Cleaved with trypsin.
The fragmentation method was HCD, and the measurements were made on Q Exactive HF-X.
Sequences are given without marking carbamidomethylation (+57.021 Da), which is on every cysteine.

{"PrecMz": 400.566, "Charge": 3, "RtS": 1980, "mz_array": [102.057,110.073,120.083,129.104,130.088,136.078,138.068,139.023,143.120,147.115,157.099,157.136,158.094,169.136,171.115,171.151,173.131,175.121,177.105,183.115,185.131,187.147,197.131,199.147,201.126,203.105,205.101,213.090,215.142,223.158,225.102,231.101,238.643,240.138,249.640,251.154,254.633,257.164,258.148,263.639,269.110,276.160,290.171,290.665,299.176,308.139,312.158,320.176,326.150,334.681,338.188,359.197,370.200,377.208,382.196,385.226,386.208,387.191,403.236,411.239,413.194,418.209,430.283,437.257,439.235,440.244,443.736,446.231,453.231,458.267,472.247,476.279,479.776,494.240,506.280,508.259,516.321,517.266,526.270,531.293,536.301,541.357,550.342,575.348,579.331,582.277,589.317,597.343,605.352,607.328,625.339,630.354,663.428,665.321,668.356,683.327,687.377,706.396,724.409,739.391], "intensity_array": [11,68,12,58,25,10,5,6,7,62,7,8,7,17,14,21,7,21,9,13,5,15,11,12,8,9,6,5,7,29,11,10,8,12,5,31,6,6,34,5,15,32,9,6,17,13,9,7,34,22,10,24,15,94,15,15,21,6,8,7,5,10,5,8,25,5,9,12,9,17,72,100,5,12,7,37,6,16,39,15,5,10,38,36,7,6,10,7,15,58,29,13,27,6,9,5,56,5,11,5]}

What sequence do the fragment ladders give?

With a charge of 3+, the precursor at m/z 400.566 amounts to 1198.676 Da as a neutral molecule.

y series, read from the C-terminus, beginning at water plus a proton (19.018):
y1 147.115: +128.097 = K
y2 276.160: +129.045 = E
y3 377.208: +101.048 = T
y4 476.279: +99.071 = V
y5 575.348: +99.069 = V
Last y -> MH+ (whole peptide): 624.34 = a gap of unknown composition

b-ion series, N-terminus onward, starting at 1.007 (a proton):
b? 326.150: +325.143 = a gap of unknown composition
b? 439.235: +113.085 = L/I
b? 526.270: +87.035 = S
b? 625.339: +99.069 = V
b? 724.409: +99.070 = V

These singly charged ions give only part of the sequence: {325.143}LSVVVTEK. I and L are not distinguished.

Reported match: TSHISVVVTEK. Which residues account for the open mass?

325.143 = TSH (calculated 325.139)
Calculated mass 1198.656 Da; observed 1198.676 Da.

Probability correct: 99%
Annotated peaks: 476.279 -> y4 | 377.208 -> y3 | 110.073 -> immonium H | 147.115 -> y1 | 129.104 -> y1-H2O | 607.328 -> b6-H2O | 526.270 -> b5 | 508.259 -> b5-H2O | 575.348 -> y5 | 326.150 -> b3 | 258.148 -> y2-H2O | 276.160 -> y2 | 251.154 -> internal HI | 625.339 -> b6 | 223.158 -> internal HI-CO | 439.235 -> b4 | 130.088 -> y1-NH3 | 359.197 -> y3-H2O | 171.151 -> internal VV-CO | 458.267 -> y4-H2O | 308.139 -> b3-H2O | 183.115 -> internal IS-H2O | 199.147 -> internal VV | 225.102 -> internal SH | 724.409 -> b7 | 102.057 -> immonium E | 231.101 -> internal TE | 338.188 -> internal SHI | 203.105 -> internal TE-CO | 403.236 -> b8-H2O++ | 201.126 -> internal IS | 238.643 -> y4++ | 437.257 -> internal HISV | 411.239 -> a4 | 597.343 -> a6 | 173.131 -> internal IS-CO | 320.176 -> internal SHI-H2O | 254.633 -> b5-H2O++ | 213.090 -> internal TE-H2O | 263.639 -> b5++ | 706.396 -> b7-H2O
Probable co-eluting peptide: MHLAETIQQK, charge 3, m/z 400.22; its peaks: 269.110 -> b2 | 382.196 -> b3 | 453.231 -> b4 | 516.321 -> y4 | 582.277 -> b5 | 683.327 -> b6